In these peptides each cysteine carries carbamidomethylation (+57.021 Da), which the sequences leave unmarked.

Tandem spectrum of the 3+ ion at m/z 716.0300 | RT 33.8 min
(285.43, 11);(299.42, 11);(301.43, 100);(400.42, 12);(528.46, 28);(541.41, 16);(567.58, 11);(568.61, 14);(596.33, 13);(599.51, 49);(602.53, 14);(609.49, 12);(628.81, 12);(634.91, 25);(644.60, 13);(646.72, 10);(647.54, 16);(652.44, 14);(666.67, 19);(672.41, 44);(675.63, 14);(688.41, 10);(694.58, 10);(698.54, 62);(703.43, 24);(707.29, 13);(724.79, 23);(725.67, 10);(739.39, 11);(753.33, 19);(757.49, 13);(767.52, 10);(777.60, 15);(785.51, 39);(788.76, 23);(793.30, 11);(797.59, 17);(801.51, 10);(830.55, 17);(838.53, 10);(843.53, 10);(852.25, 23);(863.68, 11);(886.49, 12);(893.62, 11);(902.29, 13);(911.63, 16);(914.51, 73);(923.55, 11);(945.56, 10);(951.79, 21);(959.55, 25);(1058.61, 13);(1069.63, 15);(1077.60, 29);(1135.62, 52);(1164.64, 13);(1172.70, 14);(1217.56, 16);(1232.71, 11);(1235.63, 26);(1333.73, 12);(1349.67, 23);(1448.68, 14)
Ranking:
- FHAGQMIEYGTNVVAGAVPGK	0.99
Modifications: none
Formula: C96H148N26O28S
Theoretical neutral mass: 2145.0677 Da
Cleavages seen: 13 of 20
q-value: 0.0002
What each peak is:
(285.43, 11) none;(299.42, 11) none;(301.43, 100) y3;(400.42, 12) y4;(528.46, 28) y6;(541.41, 16) b5;(567.58, 11) none;(568.61, 14) none;(596.33, 13) none;(599.51, 49) y7;(602.53, 14) none;(609.49, 12) b11-H2O++;(628.81, 12) none;(634.91, 25) none;(644.60, 13) none;(646.72, 10) none;(647.54, 16) none;(652.44, 14) none;(666.67, 19) none;(672.41, 44) b6;(675.63, 14) b12++;(688.41, 10) none;(694.58, 10) none;(698.54, 62) y8;(703.43, 24) none;(707.29, 13) none;(724.79, 23) none;(725.67, 10) none;(739.39, 11) none;(753.33, 19) none;(757.49, 13) a7;(767.52, 10) b7-H2O;(777.60, 15) none;(785.51, 39) b7;(788.76, 23) none;(793.30, 11) none;(797.59, 17) y9;(801.51, 10) none;(830.55, 17) none;(838.53, 10) b16++;(843.53, 10) none;(852.25, 23) none;(863.68, 11) none;(886.49, 12) a8;(893.62, 11) none;(902.29, 13) none;(911.63, 16) y10;(914.51, 73) b8;(923.55, 11) b18++;(945.56, 10) none;(951.79, 21) none;(959.55, 25) none;(1058.61, 13) none;(1069.63, 15) y12;(1077.60, 29) b9;(1135.62, 52) none;(1164.64, 13) none;(1172.70, 14) none;(1217.56, 16) none;(1232.71, 11) y13;(1235.63, 26) b11;(1333.73, 12) none;(1349.67, 23) b12;(1448.68, 14) b13

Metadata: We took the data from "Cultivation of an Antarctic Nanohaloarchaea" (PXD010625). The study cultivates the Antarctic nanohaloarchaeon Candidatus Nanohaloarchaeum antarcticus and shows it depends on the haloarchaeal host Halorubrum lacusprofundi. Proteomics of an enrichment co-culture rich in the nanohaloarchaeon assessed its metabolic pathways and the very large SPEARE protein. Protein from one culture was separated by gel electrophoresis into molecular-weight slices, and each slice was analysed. Sample details: run type: fraction series; organism: Candidatus Nanohaloarchaeum antarcticus with Halorubrum lacusprofundi (enrichment co-culture); material: cells (whole cell protein extract); extract: SDS-PAGE gel slice, in-gel trypsin digest; fraction: gel slice below 52 kDa. Digestion protease: trypsin. Instrument for these spectra: Orbitrap Fusion Lumos. Low-resolution MS/MS; allow 0.5 m/z on fragment masses.